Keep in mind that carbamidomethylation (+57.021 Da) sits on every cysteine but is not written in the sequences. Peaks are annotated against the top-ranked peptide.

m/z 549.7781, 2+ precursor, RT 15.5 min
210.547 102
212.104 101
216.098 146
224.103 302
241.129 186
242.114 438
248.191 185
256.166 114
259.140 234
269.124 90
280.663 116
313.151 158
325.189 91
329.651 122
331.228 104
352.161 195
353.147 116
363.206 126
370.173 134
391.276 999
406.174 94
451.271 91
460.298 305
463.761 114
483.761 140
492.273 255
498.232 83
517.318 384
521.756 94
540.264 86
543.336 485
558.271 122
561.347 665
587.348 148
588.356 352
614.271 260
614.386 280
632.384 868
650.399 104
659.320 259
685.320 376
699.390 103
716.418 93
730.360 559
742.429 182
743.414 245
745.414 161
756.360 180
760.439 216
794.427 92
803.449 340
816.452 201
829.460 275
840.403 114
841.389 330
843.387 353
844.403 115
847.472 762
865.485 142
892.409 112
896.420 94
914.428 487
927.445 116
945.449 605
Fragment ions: 248.19 (y2); 685.32 (y6); 756.36 (y7); 843.39 (y8); 914.43 (y9); 256.17 (b3); 331.23 (y3-H3PO4); 587.35 (y6-H3PO4); 370.17 (y7-NH3++); 745.41 (y8-H3PO4); 816.45 (y9-H3PO4); 896.42 (y9-H2O); 325.19 (b4-H2O)
Leading candidate: ALASAAGQT[Phospho]PK[Label:2H(4)]
ID confidence: 0.99
Next best: none
Molecular formula: C43H72[2H]4N13O18P
Calculated monoisotopic mass: 1097.5420 Da
Mass error: -0.3 ppm
Explained intensity: 17%
Bonds covered: 5 of 10
Source protein: Transcription factor E2F2 (E2F2, Q14209)
Organism: Homo sapiens
Neutral mass: 1097.542 Da

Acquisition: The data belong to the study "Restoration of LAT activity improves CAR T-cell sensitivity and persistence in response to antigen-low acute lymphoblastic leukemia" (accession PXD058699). The analysed material came from Homo sapiens. Experimental condition: strain: Jurkat (CD22BBz CAR clone) co-incubated with NALM6; material: cells; time: 15 min co-incubation; extract: phosphopeptides (TiO2 and Fe-NTA enrichment); fraction: high pH fraction 5. Enzyme: trypsin. Fragmentation by HCD; spectra measured on Q Exactive HF-X.